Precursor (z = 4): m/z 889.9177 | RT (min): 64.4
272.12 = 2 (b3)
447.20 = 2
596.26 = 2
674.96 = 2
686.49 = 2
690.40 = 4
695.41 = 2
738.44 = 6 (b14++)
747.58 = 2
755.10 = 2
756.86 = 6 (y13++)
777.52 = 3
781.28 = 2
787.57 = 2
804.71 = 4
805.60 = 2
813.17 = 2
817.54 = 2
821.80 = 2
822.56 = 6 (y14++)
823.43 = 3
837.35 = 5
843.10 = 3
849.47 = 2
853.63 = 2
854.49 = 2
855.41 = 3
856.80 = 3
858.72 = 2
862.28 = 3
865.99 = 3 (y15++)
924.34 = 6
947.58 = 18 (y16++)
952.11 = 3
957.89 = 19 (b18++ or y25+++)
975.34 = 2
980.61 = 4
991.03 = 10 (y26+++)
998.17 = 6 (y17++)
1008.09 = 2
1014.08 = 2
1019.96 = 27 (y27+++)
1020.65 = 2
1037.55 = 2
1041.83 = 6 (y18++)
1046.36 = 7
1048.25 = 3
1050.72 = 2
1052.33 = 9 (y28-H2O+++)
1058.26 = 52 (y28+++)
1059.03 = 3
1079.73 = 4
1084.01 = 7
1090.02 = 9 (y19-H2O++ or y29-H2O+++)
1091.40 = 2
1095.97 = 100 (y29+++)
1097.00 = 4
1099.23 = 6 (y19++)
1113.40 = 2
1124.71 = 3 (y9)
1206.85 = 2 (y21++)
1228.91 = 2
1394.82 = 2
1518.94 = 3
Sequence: DGVLDSVTDQDSKDSTYSMSSTLSLTKVEYER (very high)
Modified residues: none | Elemental formula: C148H238N38O61S | Calculated monoisotopic mass: 3555.6410 Da | Bond coverage: 13 of 31 | Protein: Ig kappa chain C region, A allele (P01836) | Position in protein: 49-80 | Measured neutral mass: 3555.642 Da | Stretches of unproven order: D1-V3, V7-D11, S12-K13, S20-L23, S24-R32

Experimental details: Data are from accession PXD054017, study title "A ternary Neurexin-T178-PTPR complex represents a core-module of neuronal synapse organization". The study's record names Mus musculus and Rattus norvegicus. Protein cleavage by trypsin. Peptide fragmentation: CID. Fragment masses are of low resolution, good to about 0.5 m/z.